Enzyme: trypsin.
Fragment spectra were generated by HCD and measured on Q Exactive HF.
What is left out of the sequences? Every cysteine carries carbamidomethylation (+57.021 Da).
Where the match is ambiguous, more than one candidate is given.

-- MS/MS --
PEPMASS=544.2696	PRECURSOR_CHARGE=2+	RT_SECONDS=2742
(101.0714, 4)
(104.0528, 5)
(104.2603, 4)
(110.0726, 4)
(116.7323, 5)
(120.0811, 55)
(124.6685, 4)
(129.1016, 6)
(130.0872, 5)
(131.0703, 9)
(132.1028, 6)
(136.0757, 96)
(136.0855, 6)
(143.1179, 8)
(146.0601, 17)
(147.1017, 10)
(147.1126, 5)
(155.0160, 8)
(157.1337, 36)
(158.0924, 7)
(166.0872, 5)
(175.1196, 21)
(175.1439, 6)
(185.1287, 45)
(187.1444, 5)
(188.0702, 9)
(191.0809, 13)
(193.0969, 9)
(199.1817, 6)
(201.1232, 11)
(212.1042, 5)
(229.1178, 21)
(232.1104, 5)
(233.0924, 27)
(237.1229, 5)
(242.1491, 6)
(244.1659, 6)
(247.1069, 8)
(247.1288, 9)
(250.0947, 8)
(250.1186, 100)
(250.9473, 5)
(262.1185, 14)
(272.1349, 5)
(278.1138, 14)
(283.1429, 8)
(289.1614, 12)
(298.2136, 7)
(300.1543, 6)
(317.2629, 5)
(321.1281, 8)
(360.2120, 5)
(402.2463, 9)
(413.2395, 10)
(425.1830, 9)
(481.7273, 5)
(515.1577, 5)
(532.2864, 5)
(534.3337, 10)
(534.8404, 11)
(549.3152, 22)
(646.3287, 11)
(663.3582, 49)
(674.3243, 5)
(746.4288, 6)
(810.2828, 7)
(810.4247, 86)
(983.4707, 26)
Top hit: NYFNFLNR
Conf.: 99%
Modifications: none
Molecular formula: C51H70N14O13
Precursor mass error: -0.0 ppm
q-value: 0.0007
Measured neutral mass: 1086.525 Da
Stretches of unproven order: N1-Y2
Peaks accounted for: 175.12 (y1); 289.16 (y2); 402.25 (y3); 549.32 (y4); 663.36 (y5); 810.42 (y6); 278.11 (b2); 425.18 (b3); 158.09 (y1-17); 272.13 (y2-17); 532.29 (y4-17); 646.33 (y5-17); 250.12 (a2); 262.12 (int FN); 120.08 (immonium F); 136.08 (immonium Y)